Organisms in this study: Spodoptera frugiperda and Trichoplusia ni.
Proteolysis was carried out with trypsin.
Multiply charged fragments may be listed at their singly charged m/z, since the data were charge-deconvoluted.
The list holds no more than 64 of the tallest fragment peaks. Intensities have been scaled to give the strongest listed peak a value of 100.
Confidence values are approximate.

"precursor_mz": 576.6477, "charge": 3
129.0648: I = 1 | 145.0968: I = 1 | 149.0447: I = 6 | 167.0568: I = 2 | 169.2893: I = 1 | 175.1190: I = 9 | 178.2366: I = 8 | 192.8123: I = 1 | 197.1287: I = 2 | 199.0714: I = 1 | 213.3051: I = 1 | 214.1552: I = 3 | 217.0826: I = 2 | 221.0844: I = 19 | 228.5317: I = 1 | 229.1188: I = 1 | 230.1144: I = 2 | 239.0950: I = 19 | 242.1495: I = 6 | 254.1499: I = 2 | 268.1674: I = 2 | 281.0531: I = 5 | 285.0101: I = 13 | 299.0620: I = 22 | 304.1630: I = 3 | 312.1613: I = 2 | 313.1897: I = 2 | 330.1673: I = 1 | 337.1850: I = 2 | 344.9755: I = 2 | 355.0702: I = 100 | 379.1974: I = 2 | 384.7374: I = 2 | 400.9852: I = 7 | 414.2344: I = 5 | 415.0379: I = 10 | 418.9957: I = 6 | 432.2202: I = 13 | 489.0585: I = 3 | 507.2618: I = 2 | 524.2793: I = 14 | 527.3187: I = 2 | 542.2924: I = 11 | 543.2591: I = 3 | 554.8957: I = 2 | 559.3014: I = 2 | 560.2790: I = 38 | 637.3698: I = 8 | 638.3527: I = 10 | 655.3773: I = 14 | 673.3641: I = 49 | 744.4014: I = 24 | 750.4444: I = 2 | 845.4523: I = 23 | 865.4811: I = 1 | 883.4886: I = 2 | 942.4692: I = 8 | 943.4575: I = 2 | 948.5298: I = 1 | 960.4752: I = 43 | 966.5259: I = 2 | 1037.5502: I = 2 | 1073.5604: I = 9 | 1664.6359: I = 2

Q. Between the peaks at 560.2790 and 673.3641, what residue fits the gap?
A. Taking the difference yields 113.0851, in agreement with leucine or isoleucine (L/I), residue mass 113.0841.

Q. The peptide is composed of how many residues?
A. Length: 15 residues.

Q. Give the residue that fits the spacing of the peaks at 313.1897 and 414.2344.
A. For a gap of 101.0447, the match is threonine (T), with residue mass 101.0477.

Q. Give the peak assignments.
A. y1 +R at 175.1190, y2 +E at 304.1630, y3 +Q at 432.2202, y4 +Q at 560.2790, y5 +L at 673.3641, y5^2+ at 337.1850, y6 +A at 744.4014, y7 +T at 845.4523, y8 +D at 960.4752, y9 +L at 1073.5604, b2 +QL at 242.1495, b3 +A at 313.1897, b4 +T at 414.2344, b5 +Q at 542.2924, b6 +L at 655.3773, b8 +LD at 883.4886, y8-18 at 942.4692, y8-17 at 943.4575, b5-18 at 524.2793, b6-18 at 637.3698, b6-17 at 638.3527, b7-18 at 750.4444, b8-18 at 865.4811, b9-18 at 966.5259, a2 at 214.1552, int. DT-18 at 199.0714, int. DT at 217.0826, int. LD at 229.1188, int. TQ at 230.1144, int. LDT at 330.1673

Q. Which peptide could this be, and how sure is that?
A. QLATQLLDTALQQER (confidence 0.99)

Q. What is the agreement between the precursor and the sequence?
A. By calculation the m/z is 576.6477, which means an error of -0.1 ppm.

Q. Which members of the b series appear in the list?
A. b2, b3, b4, b5, b6 and b8.